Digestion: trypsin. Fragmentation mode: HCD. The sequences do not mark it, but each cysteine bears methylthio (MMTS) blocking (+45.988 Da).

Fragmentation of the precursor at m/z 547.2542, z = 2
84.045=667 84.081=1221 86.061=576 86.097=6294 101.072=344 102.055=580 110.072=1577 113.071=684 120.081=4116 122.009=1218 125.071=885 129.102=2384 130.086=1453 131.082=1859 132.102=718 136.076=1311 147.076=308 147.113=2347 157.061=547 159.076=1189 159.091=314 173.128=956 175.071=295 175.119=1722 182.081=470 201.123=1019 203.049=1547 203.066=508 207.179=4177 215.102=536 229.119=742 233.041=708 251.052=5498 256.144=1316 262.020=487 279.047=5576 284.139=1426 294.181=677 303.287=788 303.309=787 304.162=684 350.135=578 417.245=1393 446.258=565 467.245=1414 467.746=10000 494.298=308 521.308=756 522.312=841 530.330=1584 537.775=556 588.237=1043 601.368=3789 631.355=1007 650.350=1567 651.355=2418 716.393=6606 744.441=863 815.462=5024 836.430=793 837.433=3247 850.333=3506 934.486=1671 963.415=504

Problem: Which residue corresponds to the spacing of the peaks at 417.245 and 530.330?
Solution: With a residue mass of 113.084, leucine or isoleucine (L/I) matches the gap of 113.085.

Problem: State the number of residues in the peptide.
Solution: It has 9 residues.

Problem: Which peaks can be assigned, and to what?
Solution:
716.393	y6
86.097	Imm-L/I
279.047	b2
251.052	a2
815.462	y7
601.368	y5
175.119	y1
530.330	y4
417.245	y3
122.009	a1
304.162	y2
84.045	Imm-E-H2O
102.055	Imm-E

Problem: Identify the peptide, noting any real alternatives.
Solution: CEVDALLER
Certainty: confident